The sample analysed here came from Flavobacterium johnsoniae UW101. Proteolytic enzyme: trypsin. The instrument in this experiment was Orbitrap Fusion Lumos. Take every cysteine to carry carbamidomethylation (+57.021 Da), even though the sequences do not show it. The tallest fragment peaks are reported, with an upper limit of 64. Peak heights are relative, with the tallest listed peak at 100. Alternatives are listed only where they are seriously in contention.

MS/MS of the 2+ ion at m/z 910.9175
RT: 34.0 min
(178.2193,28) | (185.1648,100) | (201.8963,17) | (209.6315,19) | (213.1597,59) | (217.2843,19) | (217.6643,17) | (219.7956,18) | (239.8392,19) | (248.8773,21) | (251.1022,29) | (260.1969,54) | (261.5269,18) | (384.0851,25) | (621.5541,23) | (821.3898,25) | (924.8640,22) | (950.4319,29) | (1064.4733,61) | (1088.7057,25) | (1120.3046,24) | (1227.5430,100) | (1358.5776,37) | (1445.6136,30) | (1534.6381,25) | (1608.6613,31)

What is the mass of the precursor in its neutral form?
1819.820 Da, where the mass equals 2 times (m/z − 1.00728).

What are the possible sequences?
- LVYSMYNEEDTTDLK: almost certain, 99%

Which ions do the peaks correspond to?
y2 = 260.1969 | y7 = 821.3898 | y8 = 950.4319 | y9 = 1064.4733 | y10 = 1227.5430 | y11 = 1358.5776 | y12 = 1445.6136 | y13 = 1608.6613 | b2 = 213.1597 | a2 = 185.1648 | int. YS = 251.1022

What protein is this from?
Uncharacterized protein (Fjoh_0601, A5FMD1), residues 1053 to 1067.